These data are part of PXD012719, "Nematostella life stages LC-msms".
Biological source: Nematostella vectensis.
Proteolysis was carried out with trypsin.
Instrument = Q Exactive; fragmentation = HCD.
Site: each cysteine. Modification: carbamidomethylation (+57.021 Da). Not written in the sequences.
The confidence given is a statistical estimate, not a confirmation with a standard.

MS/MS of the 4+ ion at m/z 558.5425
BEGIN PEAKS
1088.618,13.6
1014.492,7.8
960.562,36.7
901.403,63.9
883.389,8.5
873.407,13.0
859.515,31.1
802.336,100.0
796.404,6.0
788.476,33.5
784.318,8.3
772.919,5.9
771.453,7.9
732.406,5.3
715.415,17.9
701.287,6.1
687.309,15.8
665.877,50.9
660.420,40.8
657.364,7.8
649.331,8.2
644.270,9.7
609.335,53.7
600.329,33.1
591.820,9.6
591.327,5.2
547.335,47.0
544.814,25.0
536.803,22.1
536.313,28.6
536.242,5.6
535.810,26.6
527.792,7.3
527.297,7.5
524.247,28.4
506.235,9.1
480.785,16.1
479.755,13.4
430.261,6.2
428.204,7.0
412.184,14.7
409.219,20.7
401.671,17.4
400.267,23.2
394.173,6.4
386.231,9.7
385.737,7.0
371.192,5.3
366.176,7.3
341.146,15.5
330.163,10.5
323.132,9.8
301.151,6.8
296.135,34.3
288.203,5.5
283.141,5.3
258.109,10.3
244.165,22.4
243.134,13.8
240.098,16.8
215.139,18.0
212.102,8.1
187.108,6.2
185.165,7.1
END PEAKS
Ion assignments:
* 215.139 = internal LE-CO
* 240.098 = internal EQ-H2O
* 243.134 = internal LE
* 244.165 = y2
* 258.109 = internal EQ
* 283.141 = internal QTA-H2O
* 296.135 = b3
* 301.151 = internal QTA
* 366.176 = internal HID
* 371.192 = internal LEQ
* 386.231 = y6-NH3^2
* 400.267 = y3
* 401.671 = b7^2
* 409.219 = b4
* 430.261 = y7^2
* 480.785 = y8^2
* 506.235 = b5-H2O
* 524.247 = b5
* 535.810 = y9-H2O^2
* 536.313 = y9-H2O^2 isotope
* 544.814 = y9^2
* 547.335 = y4
* 600.329 = y10-H2O^2
* 609.335 = y10^2
* 657.364 = y11-NH3^2
* 660.420 = y5
* 665.877 = y11^2
* 687.309 = b6
* 715.415 = y12^2
* 771.453 = y6-NH3
* 772.919 = y13^2
* 788.476 = y6
* 802.336 = b7
* 859.515 = y7
* 873.407 = a8
* 883.389 = b8-H2O
* 901.403 = b8
* 960.562 = y8
* 1014.492 = b9
* 1088.618 = y9
Match: TGHIDYDVLEQTAQLFRPK - 99%
PTMs: none | Chemical formula: C100H155N27O31 | Calculated monoisotopic mass: 2230.1382 Da | Mass error: +1.2 ppm | Intensity explained: 82% | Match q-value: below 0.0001 | Protein match: glycine hydroxymethyltransferase (NEMVEDRAFT_v1g184037, A7S060) | Neutral mass: 2230.141 Da